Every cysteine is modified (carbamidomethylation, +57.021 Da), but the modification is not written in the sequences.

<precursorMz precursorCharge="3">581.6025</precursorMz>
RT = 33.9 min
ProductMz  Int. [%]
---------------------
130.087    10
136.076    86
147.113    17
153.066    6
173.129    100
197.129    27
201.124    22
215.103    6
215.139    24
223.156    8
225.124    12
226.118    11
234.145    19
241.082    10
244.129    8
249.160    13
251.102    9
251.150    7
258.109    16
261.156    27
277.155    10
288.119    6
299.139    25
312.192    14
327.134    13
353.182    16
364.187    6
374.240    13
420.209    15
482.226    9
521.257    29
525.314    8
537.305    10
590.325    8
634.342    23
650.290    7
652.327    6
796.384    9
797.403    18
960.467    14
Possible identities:
1. ELQEMSTQGSN(deam)YINK [90%]
Formula: C72H115N19O29S
Calculated monoisotopic mass: 1741.7829 Da
Precursor mass error: +1.6 ppm
Matched intensity: 35%
Source protein: Clusterin (CLU, Q29482)
Organism: Equus caballus
Order not fixed by the main ion series: E1-Q8, G9-S10
What each peak is:
y(1): 147.11
y(2): 261.16
y(3): 374.24
y(4): 537.31
y(5): 652.33
y(7): 796.38
y(1)-NH3: 130.09
y(2)-NH3: 244.13
b(2)-H2O: 225.12
b(3)-H2O: 353.18
b(4)-H2O: 482.23
a(2): 215.14
imm Y: 136.08

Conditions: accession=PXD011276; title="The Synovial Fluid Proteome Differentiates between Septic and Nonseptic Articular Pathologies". The sample was prepared from Equus caballus. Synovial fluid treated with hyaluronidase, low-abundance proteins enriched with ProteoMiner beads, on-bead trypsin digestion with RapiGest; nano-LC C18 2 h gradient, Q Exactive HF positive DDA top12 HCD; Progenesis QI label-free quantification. Experimental condition: material: synovial fluid; health: healthy; collection: post mortem, abattoir; extract: ProteoMiner low-abundance protein enrichment, on-bead tryptic digest. The digesting enzyme was trypsin.